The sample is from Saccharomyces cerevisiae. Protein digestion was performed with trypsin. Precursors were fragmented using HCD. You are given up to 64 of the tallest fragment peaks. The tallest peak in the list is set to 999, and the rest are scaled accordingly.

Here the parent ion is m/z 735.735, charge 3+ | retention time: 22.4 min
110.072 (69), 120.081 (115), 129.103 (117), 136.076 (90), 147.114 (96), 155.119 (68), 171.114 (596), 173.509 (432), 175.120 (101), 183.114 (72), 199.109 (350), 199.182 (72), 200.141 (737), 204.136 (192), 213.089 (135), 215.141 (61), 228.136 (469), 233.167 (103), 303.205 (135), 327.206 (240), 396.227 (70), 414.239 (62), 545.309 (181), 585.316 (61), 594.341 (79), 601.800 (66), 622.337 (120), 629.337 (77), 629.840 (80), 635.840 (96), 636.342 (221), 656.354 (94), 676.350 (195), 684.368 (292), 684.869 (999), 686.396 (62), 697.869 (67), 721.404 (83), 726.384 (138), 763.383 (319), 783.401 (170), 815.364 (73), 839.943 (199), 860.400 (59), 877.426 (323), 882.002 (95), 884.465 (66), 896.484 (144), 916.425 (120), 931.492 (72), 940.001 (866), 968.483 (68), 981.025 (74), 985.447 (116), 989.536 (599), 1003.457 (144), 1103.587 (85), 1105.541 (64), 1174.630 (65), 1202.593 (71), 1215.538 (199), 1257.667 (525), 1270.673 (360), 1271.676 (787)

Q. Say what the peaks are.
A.
110.072,immonium H
136.076,immonium Y
175.120,y1
200.141,a2
228.136,b2
327.206,b3
396.227,b4-H2O
414.239,b4
585.316,y5
629.337,y11^2
629.840,y11^2 iso1
656.354,y6
697.869,y12^2
726.384,y13^2
783.401,y14^2
839.943,y15^2
884.465,y8
896.484,y16^2
940.001,y17^2
981.025,y18-NH3^2
989.536,y18^2
1257.667,y11

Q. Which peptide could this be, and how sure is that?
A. NLVSLINGHPYLEVAHVSSR
How sure: very high, 99%
Could also be: n/a

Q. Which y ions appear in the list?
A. y1, y5, y6, y8, y11, y12, y13, y14, y15, y16, y17 and y18.

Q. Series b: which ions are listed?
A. b2, b3 and b4.